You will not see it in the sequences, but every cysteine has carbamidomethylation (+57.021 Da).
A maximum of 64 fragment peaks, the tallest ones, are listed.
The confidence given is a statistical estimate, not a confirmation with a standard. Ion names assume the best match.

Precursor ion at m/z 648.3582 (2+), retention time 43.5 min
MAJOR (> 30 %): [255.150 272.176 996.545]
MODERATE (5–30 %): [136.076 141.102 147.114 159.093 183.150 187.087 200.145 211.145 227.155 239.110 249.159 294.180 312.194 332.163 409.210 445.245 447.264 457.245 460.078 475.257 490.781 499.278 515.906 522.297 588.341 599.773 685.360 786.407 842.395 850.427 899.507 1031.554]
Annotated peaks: y1 +K (147.114), y3 +FD (409.210), y4 +I (522.297), y5 +Y (685.360), y6 +T (786.407), y8 +PL (996.545), a2 (272.176), internal IP-CO (183.150), internal IP (211.145), internal PLT-H2O (294.180), internal PLT (312.194), internal PLTY (475.257), internal PLTYI (588.341), immonium Y (136.076), immonium W (159.093)
Likeliest peptide: WIPLTYIFDK (99%)
Mods: none | Chemical formula: C66H94N12O15 | Theoretical neutral mass: 1294.6962 Da | Mass error: +4.4 ppm | Neutral mass: 1294.702 Da

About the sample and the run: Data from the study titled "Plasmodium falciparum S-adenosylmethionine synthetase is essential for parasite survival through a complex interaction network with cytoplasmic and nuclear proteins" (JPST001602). Experimental condition: organism: Plasmodium falciparum; strain: NF54; extract: streptavidin pull-down of biotinylated proteins; method: nanoLC-MS/MS Orbitrap Exploris 480 DDA positive mode. The protease used was trypsin. The method of fragmentation was HCD.